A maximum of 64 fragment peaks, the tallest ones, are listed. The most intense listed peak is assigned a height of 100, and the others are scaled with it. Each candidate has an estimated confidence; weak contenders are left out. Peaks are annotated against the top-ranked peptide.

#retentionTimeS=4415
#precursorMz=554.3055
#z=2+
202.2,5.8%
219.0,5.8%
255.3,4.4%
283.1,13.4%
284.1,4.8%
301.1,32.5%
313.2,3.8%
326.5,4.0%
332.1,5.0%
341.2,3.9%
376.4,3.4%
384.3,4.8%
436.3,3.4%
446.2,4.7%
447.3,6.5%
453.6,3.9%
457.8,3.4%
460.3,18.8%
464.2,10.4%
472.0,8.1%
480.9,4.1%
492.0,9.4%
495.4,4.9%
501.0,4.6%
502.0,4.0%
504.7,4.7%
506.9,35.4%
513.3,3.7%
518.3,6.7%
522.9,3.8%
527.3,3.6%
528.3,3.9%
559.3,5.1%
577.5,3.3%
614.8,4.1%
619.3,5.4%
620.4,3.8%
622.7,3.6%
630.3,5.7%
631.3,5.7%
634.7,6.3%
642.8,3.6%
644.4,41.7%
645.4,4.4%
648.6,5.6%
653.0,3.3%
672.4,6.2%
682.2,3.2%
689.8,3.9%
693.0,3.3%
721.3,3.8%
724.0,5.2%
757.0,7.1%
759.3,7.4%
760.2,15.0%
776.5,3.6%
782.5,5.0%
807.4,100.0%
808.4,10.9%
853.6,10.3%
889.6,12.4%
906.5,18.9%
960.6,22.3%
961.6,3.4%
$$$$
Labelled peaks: 219.0 -> y2 +AE | 332.1 -> y3 +L | 460.3 -> y4 +K | 644.4 -> y6 +LA | 807.4 -> y7 +Y | 906.5 -> y8 +V | 301.1 -> b3 +NSV | 464.2 -> b4 +Y | 776.5 -> b7 +LAK | 889.6 -> b8 +L | 960.6 -> b9 +A | 513.3 -> y5-H2O | 283.1 -> b3-H2O | 446.2 -> b4-H2O | 559.3 -> b5-H2O | 630.3 -> b6-H2O | 645.4 -> y6 isotope | 808.4 -> y7 isotope | 961.6 -> b9 isotope
ID: NSVYLAKLAE
Confidence in the match: almost certain
Mods: none | Elemental formula: C50H82N12O16 | Monoisotopic mass: 1106.5972 Da | Matched intensity: 55% | Bonds covered: 7 of 9 | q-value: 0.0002 | Organism: Schizosaccharomyces pombe

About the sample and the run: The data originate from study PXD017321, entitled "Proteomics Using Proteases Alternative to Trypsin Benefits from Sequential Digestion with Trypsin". Organism of origin: Schizosaccharomyces pombe OY26. Experimental condition: strain: oy26; material: whole cell lysate; extract: in-gel digest with GluC. Proteolysis: Glu-C. Fragment spectra were generated by CID and measured on LTQ Orbitrap Elite. Fragments were measured at unit resolution, so match them within 0.5 m/z.